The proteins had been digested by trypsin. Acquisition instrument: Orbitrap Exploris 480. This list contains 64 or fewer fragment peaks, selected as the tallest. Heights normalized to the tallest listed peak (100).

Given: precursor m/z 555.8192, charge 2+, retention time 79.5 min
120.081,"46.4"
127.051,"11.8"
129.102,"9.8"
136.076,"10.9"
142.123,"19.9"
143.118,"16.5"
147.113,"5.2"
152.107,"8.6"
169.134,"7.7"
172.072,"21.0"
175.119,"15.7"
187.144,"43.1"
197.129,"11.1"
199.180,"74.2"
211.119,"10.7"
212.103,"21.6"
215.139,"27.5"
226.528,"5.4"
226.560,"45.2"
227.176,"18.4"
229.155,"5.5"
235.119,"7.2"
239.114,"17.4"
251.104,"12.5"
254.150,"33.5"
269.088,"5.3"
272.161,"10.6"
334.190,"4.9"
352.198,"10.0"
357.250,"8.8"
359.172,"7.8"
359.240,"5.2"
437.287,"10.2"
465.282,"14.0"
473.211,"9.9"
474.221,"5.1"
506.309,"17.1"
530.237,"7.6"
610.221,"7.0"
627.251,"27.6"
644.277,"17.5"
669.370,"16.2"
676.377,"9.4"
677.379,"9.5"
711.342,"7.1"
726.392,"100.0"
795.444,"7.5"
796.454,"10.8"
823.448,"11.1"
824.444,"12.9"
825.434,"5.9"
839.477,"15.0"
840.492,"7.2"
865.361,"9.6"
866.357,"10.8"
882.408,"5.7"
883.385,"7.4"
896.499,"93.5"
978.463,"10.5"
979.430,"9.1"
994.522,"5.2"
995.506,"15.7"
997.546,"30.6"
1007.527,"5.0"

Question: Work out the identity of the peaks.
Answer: y1 = 175.119, y3 = 359.240, y4 = 506.309, y5 = 669.370, y6 = 726.392, y7 = 839.477, y8 = 896.499, y9 = 997.546, b2 = 215.139, b3 = 272.161, b2-H2O = 197.129, b3-H2O = 254.150, a2 = 187.144, imm(F) = 120.081, imm(Y) = 136.076

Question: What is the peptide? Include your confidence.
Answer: LTGIGYFALR (99%)

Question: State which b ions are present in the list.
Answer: b2 and b3.